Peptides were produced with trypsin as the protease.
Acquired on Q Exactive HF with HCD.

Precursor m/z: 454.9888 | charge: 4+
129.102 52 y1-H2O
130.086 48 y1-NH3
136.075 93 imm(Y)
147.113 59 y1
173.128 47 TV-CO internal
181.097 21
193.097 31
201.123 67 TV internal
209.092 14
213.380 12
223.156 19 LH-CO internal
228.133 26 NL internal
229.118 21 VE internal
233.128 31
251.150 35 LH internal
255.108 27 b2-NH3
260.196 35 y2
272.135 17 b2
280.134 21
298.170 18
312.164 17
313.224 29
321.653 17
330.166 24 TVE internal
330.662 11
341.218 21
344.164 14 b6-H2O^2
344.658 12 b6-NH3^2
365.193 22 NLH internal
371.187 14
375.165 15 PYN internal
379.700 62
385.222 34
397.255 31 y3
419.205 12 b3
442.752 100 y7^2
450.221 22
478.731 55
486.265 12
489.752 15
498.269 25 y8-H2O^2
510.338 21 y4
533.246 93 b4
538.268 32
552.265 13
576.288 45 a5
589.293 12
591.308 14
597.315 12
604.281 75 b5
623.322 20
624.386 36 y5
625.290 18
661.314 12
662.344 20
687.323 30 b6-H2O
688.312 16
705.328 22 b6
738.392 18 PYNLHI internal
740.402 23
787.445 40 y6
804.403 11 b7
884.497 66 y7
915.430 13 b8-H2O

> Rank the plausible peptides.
{"DRFNATVEPYNLHIK": "99%"}

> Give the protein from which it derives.
LemA protein (SAMN05192540_0514, A0A1H4JQM4, Maribacter dokdonensis), residues 149 to 163; number of other genes with the same peptide: 2.

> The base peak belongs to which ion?
The ion observed at m/z 442.752 is y7^2. It represents the last 7 residues (PYNLHIK), charge 2+.